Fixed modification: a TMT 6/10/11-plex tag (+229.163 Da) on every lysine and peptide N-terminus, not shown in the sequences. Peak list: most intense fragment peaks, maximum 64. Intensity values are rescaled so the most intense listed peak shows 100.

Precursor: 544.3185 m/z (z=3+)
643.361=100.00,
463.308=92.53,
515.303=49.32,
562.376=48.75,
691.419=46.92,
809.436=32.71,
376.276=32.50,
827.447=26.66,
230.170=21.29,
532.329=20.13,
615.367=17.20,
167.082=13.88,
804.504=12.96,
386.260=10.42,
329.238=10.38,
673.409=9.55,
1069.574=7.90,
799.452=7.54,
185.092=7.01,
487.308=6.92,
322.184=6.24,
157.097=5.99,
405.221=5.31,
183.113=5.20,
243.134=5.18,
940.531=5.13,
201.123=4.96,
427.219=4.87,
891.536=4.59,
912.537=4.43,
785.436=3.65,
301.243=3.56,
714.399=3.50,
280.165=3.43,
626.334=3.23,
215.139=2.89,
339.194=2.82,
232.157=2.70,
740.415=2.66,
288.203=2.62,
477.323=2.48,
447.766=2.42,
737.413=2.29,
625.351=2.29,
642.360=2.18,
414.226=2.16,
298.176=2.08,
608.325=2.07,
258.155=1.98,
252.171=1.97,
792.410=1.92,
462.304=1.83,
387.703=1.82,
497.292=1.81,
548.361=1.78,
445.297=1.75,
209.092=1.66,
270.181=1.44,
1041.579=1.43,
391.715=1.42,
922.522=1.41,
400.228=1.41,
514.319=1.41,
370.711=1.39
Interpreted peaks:
m/z 376.276: y1
m/z 463.308: y2
m/z 232.157: y2^2
m/z 562.376: y3
m/z 691.419: y4
m/z 804.504: y5
m/z 891.536: y6
m/z 329.238: b1
m/z 386.260: b2
m/z 515.303: b3
m/z 643.361: b4
m/z 740.415: b5
m/z 827.447: b6
m/z 940.531: b7
m/z 1069.574: b8
m/z 445.297: y2-18
m/z 673.409: y4-18
m/z 497.292: b3-18
m/z 625.351: b4-18
m/z 626.334: b4-17
m/z 809.436: b6-18
m/z 922.522: b7-18
m/z 301.243: a1
m/z 487.308: a3
m/z 615.367: a4
m/z 799.452: a6
m/z 912.537: a7
m/z 1041.579: a8
m/z 157.097: internal PS-28
m/z 167.082: internal PS-18
m/z 183.113: internal SI-18
m/z 185.092: internal PS
m/z 201.123: internal SI
m/z 215.139: internal IE-28
m/z 243.134: internal IE
m/z 280.165: internal PSI-18
m/z 298.176: internal PSI
m/z 427.219: internal PSIE
m/z 230.170: whole tag
Proposed sequence: VGEQPSIEVSK
Match confidence: confident
Precursor mass error: -0.4 ppm
Intensity explained: 89%
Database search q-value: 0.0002
Species: Drosophila melanogaster

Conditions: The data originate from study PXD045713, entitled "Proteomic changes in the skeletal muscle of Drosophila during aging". The sample originates from Drosophila melanogaster. Experimental condition: run type: fraction series; strain: w1118; material: thorax (skeletal muscle), male; mixed conditions: age 1 week and 8 weeks; fraction: 12. The enzyme used for digestion was trypsin. For these measurements the instrument was Orbitrap Fusion and fragmentation was done by HCD.